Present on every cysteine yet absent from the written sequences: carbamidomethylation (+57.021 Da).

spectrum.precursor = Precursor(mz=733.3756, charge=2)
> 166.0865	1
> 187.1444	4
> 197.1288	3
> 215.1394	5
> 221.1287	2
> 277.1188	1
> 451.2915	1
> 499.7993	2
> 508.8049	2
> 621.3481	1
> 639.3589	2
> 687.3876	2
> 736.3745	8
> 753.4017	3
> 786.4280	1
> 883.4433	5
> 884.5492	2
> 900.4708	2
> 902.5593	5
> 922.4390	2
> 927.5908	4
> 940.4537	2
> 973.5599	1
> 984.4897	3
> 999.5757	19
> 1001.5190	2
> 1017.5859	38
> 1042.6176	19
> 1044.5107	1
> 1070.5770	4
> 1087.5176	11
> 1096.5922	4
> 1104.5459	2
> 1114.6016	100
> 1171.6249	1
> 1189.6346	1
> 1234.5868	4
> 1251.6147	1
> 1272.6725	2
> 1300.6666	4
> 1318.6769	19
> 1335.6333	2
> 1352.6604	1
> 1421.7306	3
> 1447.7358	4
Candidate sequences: {"ITFPIRRDN[Deamidated]GEF": "near certain"}
Modified residues: deamidation on N9; Elemental formula: C66H100N18O20; Precursor error: +0.4 ppm; Bonds covered: 8 of 11; Organism: Caenorhabditis elegans; Observed mass: 1464.737 Da
Annotated peaks: y1 +F at 166.0865 | y9 at 1104.5459 | y10 +F at 1251.6147 | y11 +T at 1352.6604 | b2 +IT at 215.1394 | b7 at 884.5492 | b8 +D at 999.5757 | b9 +N[Deamidated] at 1114.6016 | b10 +G at 1171.6249 | b11 +E at 1300.6666 | y2-H2O at 277.1188 | y9-NH3 at 1087.5176 | y10-NH3 at 1234.5868 | y11-NH3 at 1335.6333 | b2-H2O at 197.1288 | b9-H2O at 1096.5922 | a2 at 187.1444 | a11 at 1272.6725 | internal-PIRRDN[Deamidated] at 753.4017

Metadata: The sample derives from Caenorhabditis elegans. Conditions of this sample: strain: syp-4::ha(ie29); gfp::cosa-1(meIs8); genotype: HA-tagged SYP-4, GFP-tagged COSA-1; material: meiotic nuclei from germline; time: young adult (48 hours after L1); medium: peptone-enriched nematode growth medium with E. coli OP50; treatment: bait: anti-HA antibody (SYP-4::HA); extract: anti-HA immunoprecipitation, in-gel digestion. Digest: chymotrypsin.